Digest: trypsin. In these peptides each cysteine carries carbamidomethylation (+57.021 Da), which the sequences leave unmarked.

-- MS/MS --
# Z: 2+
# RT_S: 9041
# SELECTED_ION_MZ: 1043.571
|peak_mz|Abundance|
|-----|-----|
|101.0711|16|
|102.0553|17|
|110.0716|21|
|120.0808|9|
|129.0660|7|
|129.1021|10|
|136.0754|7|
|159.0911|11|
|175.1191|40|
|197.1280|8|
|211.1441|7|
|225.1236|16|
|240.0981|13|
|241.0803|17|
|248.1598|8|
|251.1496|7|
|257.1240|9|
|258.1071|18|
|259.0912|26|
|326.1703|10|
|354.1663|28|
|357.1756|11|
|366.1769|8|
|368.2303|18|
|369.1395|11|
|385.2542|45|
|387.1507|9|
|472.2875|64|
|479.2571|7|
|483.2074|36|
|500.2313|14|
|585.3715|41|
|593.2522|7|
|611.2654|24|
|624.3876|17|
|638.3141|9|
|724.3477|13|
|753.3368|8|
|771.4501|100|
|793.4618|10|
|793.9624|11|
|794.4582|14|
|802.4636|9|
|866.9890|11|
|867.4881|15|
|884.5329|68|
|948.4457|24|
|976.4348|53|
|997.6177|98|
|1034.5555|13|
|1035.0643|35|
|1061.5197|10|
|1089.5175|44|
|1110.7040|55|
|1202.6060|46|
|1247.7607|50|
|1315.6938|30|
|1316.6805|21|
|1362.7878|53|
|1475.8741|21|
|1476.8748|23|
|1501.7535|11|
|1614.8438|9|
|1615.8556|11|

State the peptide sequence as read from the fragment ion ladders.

With a charge of 2+, the precursor at m/z 1043.571 amounts to 2085.127 Da as a neutral molecule.

y-ion ladder, read starting at the C-terminus, from H2O plus a proton (19.018):
y1 175.1191: +156.1013 = R
y3 385.2542: +210.1351 = a gap consistent with L/I + P
y4 472.2875: +87.0333 = S
y5 585.3715: +113.0840 = L/I
y6 771.4501: +186.0786 = W
y7 884.5329: +113.0828 = L/I
y8 997.6177: +113.0848 = L/I
y9 1110.7040: +113.0863 = L/I
y10 1247.7607: +137.0567 = H
y11 1362.7878: +115.0271 = D
y12 1475.8741: +113.0863 = L/I
Intact peptide (MH+) less the final y ion: 610.26 = a gap that this step does not resolve

With a proton (1.007) as the starting point, the b ladder from the N-terminus reads:
b? 225.1236: +224.1163 = a gap that this step does not resolve
b? 354.1663: +129.0427 = E
b? 483.2074: +129.0411 = E
b? 611.2654: +128.0580 = Q
b? 724.3477: +113.0823 = L/I
b? 976.4348: +252.0871 = a gap consistent with D + H
b? 1089.5175: +113.0827 = L/I
b? 1202.6060: +113.0885 = L/I
b? 1315.6938: +113.0878 = L/I
b? 1501.7535: +186.0597 = W
b? 1614.8438: +113.0903 = L/I

So far the sequence reads (224.1163 Da)EEQLDHLLLWLS(210.1351 Da)R, with masses in place of the unread parts. I and L are not distinguished.

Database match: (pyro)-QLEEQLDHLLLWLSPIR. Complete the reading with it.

224.1163: (pyro)-QL, 224.116 by calculation
210.1351: PI, 210.137 by calculation
The peptide's calculated mass is 2085.126 Da.

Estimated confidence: almost certain
Ion assignments:
175.1191 → y1
385.2542 → y3
472.2875 → y4
585.3715 → y5
771.4501 → y6
884.5329 → y7
997.6177 → y8
1110.7040 → y9
1247.7607 → y10
624.3876 → y10^2+
1362.7878 → y11
1475.8741 → y12
802.4636 → y13^2+
866.9890 → y14^2+
225.1236 → b2
354.1663 → b3
483.2074 → b4
611.2654 → b5
724.3477 → b6
976.4348 → b8
1089.5175 → b9
1202.6060 → b10
1315.6938 → b11
1501.7535 → b12
1614.8438 → b13
368.2303 → y3-NH3
793.4618 → y13-H2O^2+
793.9624 → y13-NH3^2+
593.2522 → b5-H2O
197.1280 → a2
326.1703 → a3
948.4457 → a8
1061.5197 → a9
1034.5555 → prec-H2O^2+
1035.0643 → prec-NH3^2+
211.1441 → int(PI)
240.0981 → int(EQ-H2O)
241.0803 → int(EE-H2O)
251.1496 → int(HL)
258.1071 → int(EQ)
259.0912 → int(EE)
357.1756 → int(QLD)
366.1769 → int(LDH)
369.1395 → int(EEQ-H2O)
387.1507 → int(EEQ)
479.2571 → int(LDHL)
500.2313 → int(LEEQ)
101.0711 → imm. Q
102.0553 → imm. E
110.0716 → imm. H
159.0911 → imm. W
794.4582 → y13-NH3^2+ iso1
867.4881 → y14^2+ iso1
1476.8748 → y12 iso1
1615.8556 → b13 iso1